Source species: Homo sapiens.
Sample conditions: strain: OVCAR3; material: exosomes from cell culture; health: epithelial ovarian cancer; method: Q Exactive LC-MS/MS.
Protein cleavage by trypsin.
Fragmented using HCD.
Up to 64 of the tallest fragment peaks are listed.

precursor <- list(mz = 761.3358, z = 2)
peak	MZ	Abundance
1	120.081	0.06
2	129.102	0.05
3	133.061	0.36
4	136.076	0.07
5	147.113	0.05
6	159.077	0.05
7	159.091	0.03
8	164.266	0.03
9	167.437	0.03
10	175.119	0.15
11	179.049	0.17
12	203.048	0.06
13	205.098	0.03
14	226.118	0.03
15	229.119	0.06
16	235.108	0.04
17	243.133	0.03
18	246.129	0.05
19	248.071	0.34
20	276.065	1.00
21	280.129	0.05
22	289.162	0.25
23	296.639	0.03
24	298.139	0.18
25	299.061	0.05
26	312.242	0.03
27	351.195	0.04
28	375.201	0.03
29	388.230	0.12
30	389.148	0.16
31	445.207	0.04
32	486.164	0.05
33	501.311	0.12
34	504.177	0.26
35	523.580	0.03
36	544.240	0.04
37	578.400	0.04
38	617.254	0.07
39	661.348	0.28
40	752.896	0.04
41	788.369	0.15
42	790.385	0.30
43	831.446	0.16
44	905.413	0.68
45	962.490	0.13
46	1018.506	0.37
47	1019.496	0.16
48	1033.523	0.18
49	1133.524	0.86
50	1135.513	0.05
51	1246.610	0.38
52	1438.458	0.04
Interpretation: N[Deamidated]C[Carbamidomethyl]IDIDEC[Carbamidomethyl]LVNR (prob. 99%)
PTMs: deamidation on N1, carbamidomethylation on C2 and carbamidomethylation on C8; Mass error: -1.9 ppm; Organism: Homo sapiens; Neutral mass: 1520.657 Da; Order not shown by the fragments: N1-C2
Matched peaks:
| m/z | ion |
|---|---|
| 276.065 | b2+ |
| 1133.524 | y9+ |
| 905.413 | y7+ |
| 1246.610 | y10+ |
| 1018.506 | y8+ |
| 248.071 | a2+ |
| 790.385 | y6+ |
| 661.348 | y5+ |
| 504.177 | b4+ |
| 289.162 | y2+ |
| 389.148 | b3+ |
| 175.119 | y1+ |
| 501.311 | y4+ |
| 388.230 | y3+ |
| 617.254 | b5+ |
| 229.119 | internal-ID |
| 486.164 | b4-H2O+ |